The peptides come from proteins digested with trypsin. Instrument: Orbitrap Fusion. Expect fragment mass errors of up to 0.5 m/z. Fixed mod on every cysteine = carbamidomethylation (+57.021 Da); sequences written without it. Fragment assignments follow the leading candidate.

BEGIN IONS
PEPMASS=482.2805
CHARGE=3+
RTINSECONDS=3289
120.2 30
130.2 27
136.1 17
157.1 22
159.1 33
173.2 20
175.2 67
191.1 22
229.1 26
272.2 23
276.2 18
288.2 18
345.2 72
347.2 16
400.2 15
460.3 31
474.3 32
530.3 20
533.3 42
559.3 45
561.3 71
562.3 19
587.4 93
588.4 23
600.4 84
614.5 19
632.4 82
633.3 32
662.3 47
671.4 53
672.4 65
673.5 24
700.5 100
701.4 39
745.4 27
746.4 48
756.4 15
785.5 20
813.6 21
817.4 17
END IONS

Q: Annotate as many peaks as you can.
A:
- 175.2: y1
- 345.2: y3
- 173.2: y3(2+)
- 460.3: y4
- 561.3: y5
- 632.4: y6
- 745.4: y7
- 474.3: b4
- 587.4: b5
- 700.5: b6
- 813.6: b7
- 600.4: b11(2+)
- 157.1: y1-H2O
- 229.1: y2-NH3
- 136.1: immonium Y
- 562.3: y5 iso1
- 588.4: b5 iso1
- 633.3: y6 iso1
- 701.4: b6 iso1

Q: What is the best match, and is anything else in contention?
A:
  RPGYLLIATDVAR - almost certain

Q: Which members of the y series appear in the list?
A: y1, y3, y4, y5, y6 and y7.